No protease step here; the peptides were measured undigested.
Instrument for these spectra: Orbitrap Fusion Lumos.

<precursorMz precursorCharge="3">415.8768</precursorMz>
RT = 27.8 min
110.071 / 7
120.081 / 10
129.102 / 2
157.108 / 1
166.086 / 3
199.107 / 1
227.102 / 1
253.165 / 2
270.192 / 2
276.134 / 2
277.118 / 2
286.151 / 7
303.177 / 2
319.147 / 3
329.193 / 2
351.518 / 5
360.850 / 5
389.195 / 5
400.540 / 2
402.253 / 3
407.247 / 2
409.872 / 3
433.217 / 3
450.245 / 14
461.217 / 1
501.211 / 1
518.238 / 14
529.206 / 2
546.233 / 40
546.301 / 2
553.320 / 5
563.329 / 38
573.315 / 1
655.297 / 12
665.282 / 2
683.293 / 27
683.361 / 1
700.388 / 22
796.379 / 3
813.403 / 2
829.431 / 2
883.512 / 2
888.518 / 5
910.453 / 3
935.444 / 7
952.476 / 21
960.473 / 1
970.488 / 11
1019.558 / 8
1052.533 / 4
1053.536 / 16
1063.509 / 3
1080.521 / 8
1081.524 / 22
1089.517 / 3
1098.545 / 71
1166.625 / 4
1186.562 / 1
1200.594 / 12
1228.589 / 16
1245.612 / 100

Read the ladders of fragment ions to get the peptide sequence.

With m/z 415.8768 and charge 3+, the precursor has a neutral mass of 1244.609 Da.

y-ion ladder, read starting at the C-terminus, from H2O plus a proton (19.018):
y1 166.086: +147.068 = F
y3 450.245: +284.159 = a gap that could be Q + R
y4 563.329: +113.084 = L/I
y5 700.388: +137.059 = H
y6 829.431: +129.043 = E
y7 960.473: +131.042 = M
y8 1089.517: +129.044 = E
Taking the last y ion from MH+ leaves 156.10 = R

b series (read from the N-terminus; start 1.007, a proton):
b2 286.151: +285.144 = a gap that could be E + R, or V + W
b4 546.233: +260.082 = a gap that could be E + M
b5 683.293: +137.060 = H
b6 796.379: +113.086 = L/I
b7 952.476: +156.097 = R
The last b ion falls 275.13 short of MH+ minus water, which corresponds to a gap that could be F + Q, or K + M(+15.99)

The complement of y 166.086 lies 128.06 from b 952.476: Q

Assigned peptide REMEHLRQF, theoretical mass 1244.608 Da. Note that the steps do not separate L from I.

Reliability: firm
Peaks accounted for: y1 166.086, y3 450.245, y4 563.329, y5 700.388, y6 829.431, y7 960.473, y8 1089.517, b2 286.151, b4 546.233, b5 683.293, b6 796.379, b7 952.476, y2-H2O 276.134, y2-NH3 277.118, y3-NH3 433.217, y4-NH3 546.301, y5-NH3 683.361, b4-NH3 529.206, b5-H2O 665.282, b7-NH3 935.444, b8-NH3 1063.509, a3 389.195, a4 518.238, a5 655.297, prec-H2O(3+) 409.872, prec 1245.612, internal LR 270.192, Imm-H 110.071, Imm-F 120.081